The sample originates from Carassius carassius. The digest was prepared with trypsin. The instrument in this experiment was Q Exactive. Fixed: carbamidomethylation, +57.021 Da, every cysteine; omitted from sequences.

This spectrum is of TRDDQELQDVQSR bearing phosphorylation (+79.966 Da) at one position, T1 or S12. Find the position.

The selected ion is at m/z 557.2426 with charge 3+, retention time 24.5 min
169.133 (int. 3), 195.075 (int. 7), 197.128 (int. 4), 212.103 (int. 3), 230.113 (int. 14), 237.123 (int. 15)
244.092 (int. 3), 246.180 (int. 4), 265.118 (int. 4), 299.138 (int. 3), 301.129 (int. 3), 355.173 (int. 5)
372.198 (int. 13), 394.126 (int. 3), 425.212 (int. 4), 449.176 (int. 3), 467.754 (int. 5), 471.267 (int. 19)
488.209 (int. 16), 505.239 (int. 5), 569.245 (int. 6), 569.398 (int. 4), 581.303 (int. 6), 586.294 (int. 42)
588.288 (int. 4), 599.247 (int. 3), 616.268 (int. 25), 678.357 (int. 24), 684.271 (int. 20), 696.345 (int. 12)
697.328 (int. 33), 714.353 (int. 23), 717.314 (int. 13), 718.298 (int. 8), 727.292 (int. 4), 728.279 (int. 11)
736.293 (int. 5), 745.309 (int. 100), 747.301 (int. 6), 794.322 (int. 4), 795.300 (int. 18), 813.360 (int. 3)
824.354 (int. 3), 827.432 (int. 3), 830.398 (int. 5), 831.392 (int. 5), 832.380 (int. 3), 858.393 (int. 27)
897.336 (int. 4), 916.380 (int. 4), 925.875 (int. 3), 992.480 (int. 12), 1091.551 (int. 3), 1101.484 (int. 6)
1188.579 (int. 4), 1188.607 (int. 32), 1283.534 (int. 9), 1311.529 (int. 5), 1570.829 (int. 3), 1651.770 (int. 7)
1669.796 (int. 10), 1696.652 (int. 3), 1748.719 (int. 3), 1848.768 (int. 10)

A fit to b5 at 616.268, b6 at 745.309 and b7 at 858.393 is obtained with S12 and not with T1. With the modification at S12, the peptide reads TRDDQELQDVQS(+79.97)R.

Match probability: 0.99
Fragment annotation: DQ internal at 244.092 | b3-H2O at 355.173 | y3-H3PO4 at 372.198 | y4-H3PO4 at 471.267 | b4 at 488.209 | y4 at 569.245 | y5-H3PO4 at 586.294 | b5-NH3 at 599.247 | b5 at 616.268 | y5 at 684.271 | y6-H3PO4 at 714.353 | a6 at 717.314 | b6-NH3 at 728.279 | b6 at 745.309 | y6-H2O at 794.322 | y6-NH3 at 795.300 | y7-H3PO4 at 827.432 | a7 at 830.398 | b7 at 858.393 | b9 at 1101.484